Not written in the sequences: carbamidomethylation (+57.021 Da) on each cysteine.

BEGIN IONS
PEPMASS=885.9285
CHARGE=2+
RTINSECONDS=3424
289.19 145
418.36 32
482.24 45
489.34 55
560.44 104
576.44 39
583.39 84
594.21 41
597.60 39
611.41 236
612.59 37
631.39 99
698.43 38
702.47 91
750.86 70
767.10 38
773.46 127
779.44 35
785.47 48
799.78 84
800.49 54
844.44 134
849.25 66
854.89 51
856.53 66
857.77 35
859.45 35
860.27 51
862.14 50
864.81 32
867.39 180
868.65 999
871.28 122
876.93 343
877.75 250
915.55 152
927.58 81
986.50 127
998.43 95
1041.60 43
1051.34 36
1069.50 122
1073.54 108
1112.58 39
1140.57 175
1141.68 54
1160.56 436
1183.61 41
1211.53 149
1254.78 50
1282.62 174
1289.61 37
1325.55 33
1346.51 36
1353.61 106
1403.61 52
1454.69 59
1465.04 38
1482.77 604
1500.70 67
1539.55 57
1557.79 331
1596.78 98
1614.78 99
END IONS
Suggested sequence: GRGPGGESSAAAAAAAAEGGR (0.99)
Molecular formula: C69H115N27O28; Calculated monoisotopic mass: 1769.8405 Da; Mass error: +1.1 ppm; Bond coverage: 18 of 20
Fragment annotation:
m/z 289.19: y3
m/z 418.36: y4
m/z 482.24: b6
m/z 489.34: y5
m/z 560.44: y6
m/z 583.39: a7
m/z 594.21: b7-NH3
m/z 611.41: b7
m/z 612.59: b7 isotope
m/z 631.39: y7
m/z 698.43: b8
m/z 702.47: y8 or y17²⁺
m/z 750.86: y18²⁺
m/z 773.46: y9
m/z 779.44: y19²⁺
m/z 785.47: b9
m/z 844.44: y10
m/z 856.53: b10
m/z 876.93: prec-H2O²⁺
m/z 915.55: y11
m/z 927.58: b11
m/z 986.50: y12
m/z 998.43: b12
m/z 1041.60: a13
m/z 1069.50: b13
m/z 1073.54: y13
m/z 1112.58: a14
m/z 1140.57: b14
m/z 1141.68: b14 isotope
m/z 1160.56: y14
m/z 1183.61: a15
m/z 1211.53: b15
m/z 1282.62: b16
m/z 1289.61: y15
m/z 1346.51: y16
m/z 1353.61: b17
m/z 1403.61: y17
m/z 1454.69: a18
m/z 1482.77: b18
m/z 1500.70: y18
m/z 1557.79: y19
m/z 1596.78: b20

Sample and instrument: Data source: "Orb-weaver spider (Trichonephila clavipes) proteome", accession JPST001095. The biological material was derived from Trichonephila clavipes. Conditions of this sample: material: dragline silk. Cleavage enzyme: trypsin. Spectrometer: LTQ Orbitrap. Fragment m/z values are accurate only to about 0.5.